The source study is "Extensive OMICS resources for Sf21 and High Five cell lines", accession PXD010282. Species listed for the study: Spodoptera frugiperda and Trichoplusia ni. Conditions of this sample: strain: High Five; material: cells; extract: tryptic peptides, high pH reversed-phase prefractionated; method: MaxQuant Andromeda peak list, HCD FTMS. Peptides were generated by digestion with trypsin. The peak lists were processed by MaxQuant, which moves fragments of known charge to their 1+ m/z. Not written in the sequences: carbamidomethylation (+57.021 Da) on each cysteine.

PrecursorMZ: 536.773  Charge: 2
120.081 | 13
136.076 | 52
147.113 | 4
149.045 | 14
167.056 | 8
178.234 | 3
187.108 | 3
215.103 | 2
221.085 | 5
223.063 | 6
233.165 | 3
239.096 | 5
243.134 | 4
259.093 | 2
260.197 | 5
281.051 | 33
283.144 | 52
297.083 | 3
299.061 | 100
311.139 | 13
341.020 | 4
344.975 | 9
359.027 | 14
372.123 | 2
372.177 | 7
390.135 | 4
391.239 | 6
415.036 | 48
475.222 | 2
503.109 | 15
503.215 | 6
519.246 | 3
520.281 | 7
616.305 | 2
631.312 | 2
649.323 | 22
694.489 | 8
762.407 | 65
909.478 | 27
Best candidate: YFIEEMLK
Confidence: 0.99
Mods: none; Calculated mass: 1071.5311 Da; Backbone bonds with an ion: 7 of 7; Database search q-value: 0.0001; Precursor neutral mass: 1071.531 Da; Residues whose order the peaks leave open: none
Fragment matches: 147.11 y(1) +K, 260.20 y(2) +L, 391.24 y(3) +M, 520.28 y(4) +E, 649.32 y(5) +E, 762.41 y(6) +I, 909.48 y(7) +F, 311.14 b(2) +YF, 631.31 y(5)-H2O, 283.14 a(2), 243.13 int(IE), 259.09 int(EE), 372.12 int(EEM-H2O), 372.18 int(IEE), 390.14 int(EEM), 503.22 int(IEEM), 519.25 int(FIEE), 120.08 imm. F, 136.08 imm. Y